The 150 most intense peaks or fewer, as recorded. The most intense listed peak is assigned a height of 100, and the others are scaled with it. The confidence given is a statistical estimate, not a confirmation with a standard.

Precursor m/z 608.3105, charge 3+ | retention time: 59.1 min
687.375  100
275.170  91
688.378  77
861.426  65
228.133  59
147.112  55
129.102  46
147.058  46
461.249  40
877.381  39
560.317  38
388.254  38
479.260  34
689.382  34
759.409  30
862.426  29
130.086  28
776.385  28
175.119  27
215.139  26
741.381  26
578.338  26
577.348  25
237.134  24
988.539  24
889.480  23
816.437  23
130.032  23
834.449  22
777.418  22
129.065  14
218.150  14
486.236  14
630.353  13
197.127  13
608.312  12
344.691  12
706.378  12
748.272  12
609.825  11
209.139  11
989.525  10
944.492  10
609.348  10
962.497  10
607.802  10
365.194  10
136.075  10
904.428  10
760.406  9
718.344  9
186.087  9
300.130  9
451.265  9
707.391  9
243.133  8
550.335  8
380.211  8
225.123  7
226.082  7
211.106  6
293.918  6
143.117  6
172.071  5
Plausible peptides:
1. EIVHVQAGQC[Propionamide]GNQIGAK, probability 90%
Bond coverage: 14 of 16
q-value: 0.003
Neutral mass: 1821.910 Da
Order taken from the database: E1-I2, N12-Q13
Fragment assignments: 129.065 is internal AG, 129.102 is y1-H2O, 130.086 is y1-NH3, 147.112 is y1, 172.071 is internal GN, 186.087 is internal GQ, 209.139 is internal VH-CO, 215.139 is a2, 218.150 is y2, 225.123 is b2-H2O, 228.133 is internal VQ, 237.134 is internal VH, 243.133 is b2, 275.170 is y3, 300.130 is internal GNQ, 344.691 is b6-H2O++, 365.194 is internal HVQ, 380.211 is b7-H2O++, 388.254 is y4, 451.265 is a4, 461.249 is b4-H2O, 479.260 is b4, 550.335 is a5, 560.317 is b5-H2O, 578.338 is b5, 608.312 is p+++, 630.353 is y6, 687.375 is y7, 688.378 is y7 13C, 689.382 is y7 13C2, 706.378 is b6, 718.344 is b13++, 741.381 is y14++, 759.409 is b7-H2O, 760.406 is b7-H2O 13C, 777.418 is b7, 816.437 is b8-H2O, 834.449 is b8, 861.426 is y8, 862.426 is y8 13C, 944.492 is b9-H2O, 962.497 is b9

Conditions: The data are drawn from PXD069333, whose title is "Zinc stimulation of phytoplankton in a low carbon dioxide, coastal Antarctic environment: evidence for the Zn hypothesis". Sample details: organism: marine phytoplankton community (marine metagenome); material: seawater particulate biomass on GFF filter; setting: coastal Antarctic surface ocean, shipboard incubation; treatment: zinc. The peptides come from proteins digested with trypsin. Source instrument: Orbitrap Fusion.